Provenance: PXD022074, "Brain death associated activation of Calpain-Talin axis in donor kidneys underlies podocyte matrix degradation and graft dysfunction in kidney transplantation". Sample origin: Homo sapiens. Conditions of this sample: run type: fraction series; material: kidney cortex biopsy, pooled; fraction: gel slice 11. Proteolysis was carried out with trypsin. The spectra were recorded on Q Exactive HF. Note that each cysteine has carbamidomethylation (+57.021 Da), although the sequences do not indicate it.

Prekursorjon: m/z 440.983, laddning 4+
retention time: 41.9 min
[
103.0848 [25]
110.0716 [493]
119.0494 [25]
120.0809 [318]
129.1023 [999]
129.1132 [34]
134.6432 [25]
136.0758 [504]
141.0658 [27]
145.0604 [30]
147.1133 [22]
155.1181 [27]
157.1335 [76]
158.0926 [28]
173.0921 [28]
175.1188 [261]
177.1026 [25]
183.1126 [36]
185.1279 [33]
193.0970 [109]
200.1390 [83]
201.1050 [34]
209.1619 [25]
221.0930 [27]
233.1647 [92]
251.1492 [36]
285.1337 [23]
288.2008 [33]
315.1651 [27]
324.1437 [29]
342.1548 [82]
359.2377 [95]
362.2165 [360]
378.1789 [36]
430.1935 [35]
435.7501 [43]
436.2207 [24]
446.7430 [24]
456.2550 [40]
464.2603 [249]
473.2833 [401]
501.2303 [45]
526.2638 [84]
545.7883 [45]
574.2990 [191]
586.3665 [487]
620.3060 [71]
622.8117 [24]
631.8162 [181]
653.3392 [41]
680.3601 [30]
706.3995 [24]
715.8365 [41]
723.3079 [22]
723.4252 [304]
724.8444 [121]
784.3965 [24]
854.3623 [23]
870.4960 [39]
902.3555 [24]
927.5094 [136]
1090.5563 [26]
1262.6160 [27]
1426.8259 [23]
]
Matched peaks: {"175.1188": "y1 +R", "288.2008": "y2 +I", "359.2377": "y3 +A", "473.2833": "y4 +N", "586.3665": "y5 +L", "723.4252": "y6 +H", "362.2165": "y6^2+", "870.4960": "y7 +F", "435.7501": "y7^2+", "927.5094": "y8 +G", "464.2603": "y8^2+", "545.7883": "y9^2+ +Y", "574.2990": "y10^2+ +G", "1262.6160": "y11 +N(deam)", "631.8162": "y11^2+", "724.8444": "y13^2+ +GE", "526.2638": "y14^3+ +K", "185.1279": "b2 +LA", "158.0926": "y1-NH3", "456.2550": "y4-NH3", "706.3995": "y6-NH3", "715.8365": "y13-H2O^2+", "157.1335": "a2", "193.0970": "internal-GY-CO", "200.1390": "internal-AK", "221.0930": "internal-GY", "251.1492": "internal-HL", "285.1337": "internal-FH", "315.1651": "internal-KGE", "342.1548": "internal-GFH", "430.1935": "internal-KGEN(deam)", "110.0716": "imm(H)", "120.0809": "imm(F)", "129.1132": "imm(R)", "136.0758": "imm(Y)"}
Leading candidate: LAKGEN(deam)GYGFHLNAIR
P(correct): 0.99
Other candidates: -
Calculated monoisotopic mass: 1759.9006 Da
Backbone bonds with an ion: 13 of 15
Observed mass: 1759.903 Da